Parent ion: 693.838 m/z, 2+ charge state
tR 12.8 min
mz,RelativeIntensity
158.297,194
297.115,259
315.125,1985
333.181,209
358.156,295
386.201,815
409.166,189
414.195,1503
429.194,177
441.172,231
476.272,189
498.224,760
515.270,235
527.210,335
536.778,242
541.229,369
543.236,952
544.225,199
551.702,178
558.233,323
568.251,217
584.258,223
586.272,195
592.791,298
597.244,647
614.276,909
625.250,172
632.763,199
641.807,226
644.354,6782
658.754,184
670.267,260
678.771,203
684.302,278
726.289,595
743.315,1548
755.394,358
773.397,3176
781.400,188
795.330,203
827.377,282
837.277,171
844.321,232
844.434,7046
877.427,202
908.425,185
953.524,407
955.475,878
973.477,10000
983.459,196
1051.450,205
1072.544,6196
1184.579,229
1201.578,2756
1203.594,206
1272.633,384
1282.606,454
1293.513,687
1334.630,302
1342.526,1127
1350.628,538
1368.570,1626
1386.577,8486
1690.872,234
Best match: NAEVEAEPATVEK (99%)
PTMs: none; Molecular formula: C58H95N15O24; Explained intensity: 69%; Bond coverage: 8 of 12; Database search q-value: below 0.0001; Taxon: Periconia digitata; Neutral mass: 1385.661 Da
Ions assigned: b3-H2O (297.115); b3 (315.125); int. EVE (358.156); a4 (386.201); b4 (414.195); int. AEVE (429.194); y4 (476.272); y10++ (536.778); b5 (543.236); y11-NH3++ (592.791); b6-NH3 (597.244); b6 (614.276); y6 (644.354); b7-NH3 (726.289); b7 (743.315); y7-H2O (755.394); y7 (773.397); y8 (844.434); y9-H2O (955.475); y9 (973.477); y10 (1072.544); y11 (1201.578); y12 (1272.633)

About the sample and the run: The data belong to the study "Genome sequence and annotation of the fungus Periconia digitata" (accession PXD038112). This one is from Periconia digitata. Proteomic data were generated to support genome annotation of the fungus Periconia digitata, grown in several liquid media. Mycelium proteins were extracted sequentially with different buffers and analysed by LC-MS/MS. Mycelium ground in liquid nitrogen, sequential Tris/NaCl/urea/guanidine extraction, reduction, alkylation, trypsin digestion, C18 cleanup; nanoUHPLC timsTOF Pro PASEF DDA, Aurora C18 column, 57 min gradient. Experimental condition: strain: Y3 (CNCM I-4278); material: mycelium. The digesting enzyme was trypsin. Acquisition was done on timsTOF Pro.